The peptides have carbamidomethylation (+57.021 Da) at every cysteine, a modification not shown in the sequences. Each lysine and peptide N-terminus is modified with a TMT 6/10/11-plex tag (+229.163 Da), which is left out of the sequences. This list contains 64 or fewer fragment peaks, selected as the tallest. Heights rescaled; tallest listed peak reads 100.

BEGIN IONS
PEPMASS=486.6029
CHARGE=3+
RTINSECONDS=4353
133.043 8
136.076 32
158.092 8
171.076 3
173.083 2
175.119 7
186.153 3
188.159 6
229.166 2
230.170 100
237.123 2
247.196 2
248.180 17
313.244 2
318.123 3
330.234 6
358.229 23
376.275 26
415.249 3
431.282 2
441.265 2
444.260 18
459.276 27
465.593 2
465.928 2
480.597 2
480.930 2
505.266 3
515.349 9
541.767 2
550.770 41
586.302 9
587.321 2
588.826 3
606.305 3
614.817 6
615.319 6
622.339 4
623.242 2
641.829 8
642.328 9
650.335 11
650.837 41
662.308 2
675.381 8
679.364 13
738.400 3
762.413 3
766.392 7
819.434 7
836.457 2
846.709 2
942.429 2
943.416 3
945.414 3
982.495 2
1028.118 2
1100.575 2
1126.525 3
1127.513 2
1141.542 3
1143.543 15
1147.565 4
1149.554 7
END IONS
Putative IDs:
1. QTYGSCRK | 0.98
Mods: only the fixed ones
Calculated mass: 1456.7862 Da
Mass error: +0.4 ppm
Intensity explained: 52%
Backbone bonds with an ion: 6 of 7
Source protein: Serine beta-lactamase-like protein LACTB, mitochondrial (LACTB, P83111)
Position in protein: 471-478
Protein's organism: Homo sapiens
Neutral mass: 1456.787 Da
Order taken from the database: C6-R7
Explained peaks:
230.170: tag ion
136.076: Y immonium
459.276: b2
376.275: y1
358.229: b1
679.364: b4
515.349: y2-NH3
675.381: y3-NH3
133.043: C(cam) immonium
819.434: y5-NH3
766.392: b5
330.234: a1
622.339: b3
762.413: y4-NH3
738.400: a5
480.930: parent-NH3(3+)
982.495: y6-NH3
431.282: a2
836.457: y5
441.265: b2-H2O
480.597: parent-H2O(3+)
1100.575: y7
541.767: b7(2+)

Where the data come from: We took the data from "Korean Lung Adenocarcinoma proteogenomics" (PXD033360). Origin (species): Homo sapiens. Conditions of this sample: material: lung tissue; clinical group: never-smoker lung adenocarcinoma without EGFR or ALK alteration; extract: tryptic peptides, high-pH reversed-phase fraction, global proteome; fraction: 24. The peptides come from proteins digested with trypsin. Spectra were recorded on Q Exactive using HCD fragmentation.